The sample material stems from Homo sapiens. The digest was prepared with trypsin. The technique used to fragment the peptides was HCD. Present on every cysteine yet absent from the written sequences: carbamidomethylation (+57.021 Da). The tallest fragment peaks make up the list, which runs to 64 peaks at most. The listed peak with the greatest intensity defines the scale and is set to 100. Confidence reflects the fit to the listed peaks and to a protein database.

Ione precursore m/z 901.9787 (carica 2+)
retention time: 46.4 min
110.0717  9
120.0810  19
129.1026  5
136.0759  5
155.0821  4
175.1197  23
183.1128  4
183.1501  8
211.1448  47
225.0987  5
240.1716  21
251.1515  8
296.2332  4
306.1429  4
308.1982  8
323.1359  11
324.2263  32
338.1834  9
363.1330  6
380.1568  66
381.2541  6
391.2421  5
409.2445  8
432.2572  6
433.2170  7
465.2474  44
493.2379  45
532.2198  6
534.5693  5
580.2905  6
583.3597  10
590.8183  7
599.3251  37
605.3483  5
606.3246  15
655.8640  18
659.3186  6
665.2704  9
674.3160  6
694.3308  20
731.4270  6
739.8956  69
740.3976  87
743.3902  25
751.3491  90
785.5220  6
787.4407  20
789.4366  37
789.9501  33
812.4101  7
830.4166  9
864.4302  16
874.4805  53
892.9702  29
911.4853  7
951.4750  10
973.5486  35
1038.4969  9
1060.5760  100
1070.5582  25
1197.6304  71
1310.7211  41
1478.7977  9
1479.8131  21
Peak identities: imm. H 110.0717; PG internal 155.0821; y1 175.1197; HS internal 225.0987; LH internal 251.1515; b3 323.1359; LHS internal 338.1834; b4-NH3 363.1330; b4 380.1568; y4 432.2572; b9++ 465.2474; b5 493.2379; y12++ 599.3251; b6 606.3246; y13++ 655.8640; b7 743.3902; y8 787.4407; y16++ 789.4366; b8-H2O 812.4101; b8 830.4166; y9 874.4805; precursor-H2O++ 892.9702; b9-H2O 911.4853; y10 973.5486; y11 1060.5760; y12 1197.6304; y13 1310.7211
Proposed peptide: [-17.0265]-QNPGILHSVSGGLQSAVR, confident, 99%
PTMs: cyclisation to pyroglutamate on the N-terminus
Molecular formula: C77H127N25O25
Theoretical neutral mass: 1801.9435 Da
Error: -0.4 ppm
Intensity explained: 54%
Source protein: Proto-oncogene Wnt-1 (WNT1, P04628)